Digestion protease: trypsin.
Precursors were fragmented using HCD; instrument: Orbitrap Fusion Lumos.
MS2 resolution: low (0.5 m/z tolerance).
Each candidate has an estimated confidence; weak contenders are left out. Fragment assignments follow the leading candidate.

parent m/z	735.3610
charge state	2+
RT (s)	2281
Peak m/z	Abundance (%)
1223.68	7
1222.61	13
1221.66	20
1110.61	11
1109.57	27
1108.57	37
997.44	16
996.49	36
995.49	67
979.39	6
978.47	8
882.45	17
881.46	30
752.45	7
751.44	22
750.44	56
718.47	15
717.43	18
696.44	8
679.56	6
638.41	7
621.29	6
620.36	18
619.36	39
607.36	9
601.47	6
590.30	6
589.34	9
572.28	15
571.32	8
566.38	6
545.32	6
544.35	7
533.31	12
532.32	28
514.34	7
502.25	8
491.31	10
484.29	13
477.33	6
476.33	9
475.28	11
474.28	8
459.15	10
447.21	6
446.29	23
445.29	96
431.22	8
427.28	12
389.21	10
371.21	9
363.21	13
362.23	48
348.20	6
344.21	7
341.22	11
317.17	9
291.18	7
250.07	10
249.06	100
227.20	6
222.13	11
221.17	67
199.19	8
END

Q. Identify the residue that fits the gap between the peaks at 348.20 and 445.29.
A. Difference 97.09, in line with proline (P) (residue mass 97.05).

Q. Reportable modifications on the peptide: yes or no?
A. No reportable modification.

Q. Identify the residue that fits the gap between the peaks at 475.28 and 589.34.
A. The distance between the peaks is 114.06, which fits the residue mass of asparagine (N), 114.04.

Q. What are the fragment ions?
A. y3 at 291.18; y4 at 348.20; y5 at 445.29; y6 at 532.32; y7 at 619.36; y8 at 750.44; y9 at 881.46; y10 at 995.49; y11 at 1108.57; y12 at 1221.66; b2 at 249.06; b3 at 362.23; b4 at 475.28; b5 at 589.34; y5-18 at 427.28; y6-18 at 514.34; y7-18 at 601.47; y10-17 at 978.47; b3-18 at 344.21; b5-18 at 571.32; b5-17 at 572.28; a2 at 221.17; b3 isotope at 363.21; y5 isotope at 446.29; y6 isotope at 533.31; y7 isotope at 620.36; y8 isotope at 751.44; y9 isotope at 882.45; y10-17 isotope at 979.39; y10 isotope at 996.49; y11 isotope at 1109.57; y12 isotope at 1222.61

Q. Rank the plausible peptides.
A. {"TFLLNMMSSPGSGK": 0.99}